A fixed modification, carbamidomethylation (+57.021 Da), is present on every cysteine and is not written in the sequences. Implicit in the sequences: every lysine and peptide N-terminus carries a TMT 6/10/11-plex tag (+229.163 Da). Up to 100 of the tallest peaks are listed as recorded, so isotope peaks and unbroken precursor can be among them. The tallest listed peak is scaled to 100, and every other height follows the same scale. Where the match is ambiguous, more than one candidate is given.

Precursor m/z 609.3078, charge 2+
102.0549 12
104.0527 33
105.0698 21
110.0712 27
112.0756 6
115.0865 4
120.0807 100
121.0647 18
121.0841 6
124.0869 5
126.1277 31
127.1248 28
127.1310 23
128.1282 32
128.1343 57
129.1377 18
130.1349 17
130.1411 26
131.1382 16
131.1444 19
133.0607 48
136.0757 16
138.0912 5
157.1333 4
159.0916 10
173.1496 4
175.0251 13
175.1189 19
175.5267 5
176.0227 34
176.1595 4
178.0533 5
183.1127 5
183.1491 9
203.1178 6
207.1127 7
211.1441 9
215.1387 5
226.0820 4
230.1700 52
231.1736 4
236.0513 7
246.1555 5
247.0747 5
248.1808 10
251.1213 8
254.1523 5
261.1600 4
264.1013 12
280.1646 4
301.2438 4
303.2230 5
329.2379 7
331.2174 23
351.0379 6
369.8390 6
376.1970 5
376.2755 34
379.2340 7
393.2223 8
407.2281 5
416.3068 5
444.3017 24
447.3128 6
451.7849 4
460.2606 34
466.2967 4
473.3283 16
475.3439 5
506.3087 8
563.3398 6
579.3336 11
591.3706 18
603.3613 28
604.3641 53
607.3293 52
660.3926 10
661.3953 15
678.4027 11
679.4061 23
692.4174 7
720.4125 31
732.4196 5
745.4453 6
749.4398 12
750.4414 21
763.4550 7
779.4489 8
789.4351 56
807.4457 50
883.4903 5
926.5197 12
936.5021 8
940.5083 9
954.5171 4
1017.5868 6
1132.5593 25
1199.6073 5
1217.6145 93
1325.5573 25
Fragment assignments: 133.0607 y1 | 264.1013 y2 | 331.2174 b1 | 460.2606 b2 | 607.3293 b3 | 720.4125 b4 | 807.4457 b5 | 954.5171 b6 | 247.0747 y2-NH3 | 789.4351 b5-H2O | 936.5021 b6-H2O | 303.2230 a1 | 579.3336 a3 | 692.4174 a4 | 779.4489 a5 | 926.5197 a6 | 1217.6145 p | 102.0549 immonium E | 104.0527 immonium M | 120.0807 immonium F | 230.1700 cleaved tag | 126.1277 tag reporter | 127.1248 tag reporter | 127.1310 tag reporter | 128.1282 tag reporter | 128.1343 tag reporter | 129.1377 tag reporter | 130.1349 tag reporter | 130.1411 tag reporter | 131.1382 tag reporter | 131.1444 tag reporter | 121.0841 immonium F M+1 | 231.1736 cleaved tag M+1
Candidate: TEFLSFMN (very high, 99%)
Modifications: only the fixed ones
Chemical formula: C53[13C]4H85N10[15N]O16S
Precursor mass error: +0.8 ppm
Share of listed intensity explained: 56%
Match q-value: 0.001
Protein: Protein S100-A11 (S100A11, P31949)
Residues: 37-44
Stretches of unproven order: none

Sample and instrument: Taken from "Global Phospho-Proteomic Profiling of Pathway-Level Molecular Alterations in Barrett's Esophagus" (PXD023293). The origin of the sample is Homo sapiens. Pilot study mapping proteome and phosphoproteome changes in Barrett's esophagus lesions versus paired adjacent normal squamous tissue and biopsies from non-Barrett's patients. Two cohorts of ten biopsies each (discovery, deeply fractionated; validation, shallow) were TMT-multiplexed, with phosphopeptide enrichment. Cleaved with trypsin. The instrument used was Q Exactive HF-X. Where isotope peaks gave a fragment's charge, it was converted to its singly charged m/z.